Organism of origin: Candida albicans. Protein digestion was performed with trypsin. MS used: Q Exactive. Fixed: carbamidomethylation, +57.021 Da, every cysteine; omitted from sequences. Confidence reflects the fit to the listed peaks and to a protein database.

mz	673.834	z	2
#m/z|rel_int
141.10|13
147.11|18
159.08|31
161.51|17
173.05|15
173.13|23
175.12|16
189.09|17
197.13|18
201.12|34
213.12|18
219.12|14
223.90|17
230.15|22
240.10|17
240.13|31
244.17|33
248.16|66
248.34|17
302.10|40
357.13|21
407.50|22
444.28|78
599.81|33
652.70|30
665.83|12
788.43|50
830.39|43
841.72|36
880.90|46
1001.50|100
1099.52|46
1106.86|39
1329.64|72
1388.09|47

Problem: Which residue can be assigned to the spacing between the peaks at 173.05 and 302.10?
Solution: A residue mass of 129.04, that of glutamate (E), matches the observed gap of 129.05.

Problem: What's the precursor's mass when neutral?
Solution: 1345.653 Da, where the mass equals 2 times (m/z − 1.00728).

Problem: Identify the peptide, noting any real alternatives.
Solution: DGEEKGWTPVTK (0.99)

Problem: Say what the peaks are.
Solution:
| m/z | ion |
|---|---|
| 444.28 | y4 |
| 248.16 | y2 |
| 788.43 | y7 |
| 1099.52 | b10 |
| 302.10 | b3 |
| 230.15 | y2-H2O |
| 147.11 | y1 |
| 173.05 | b2 |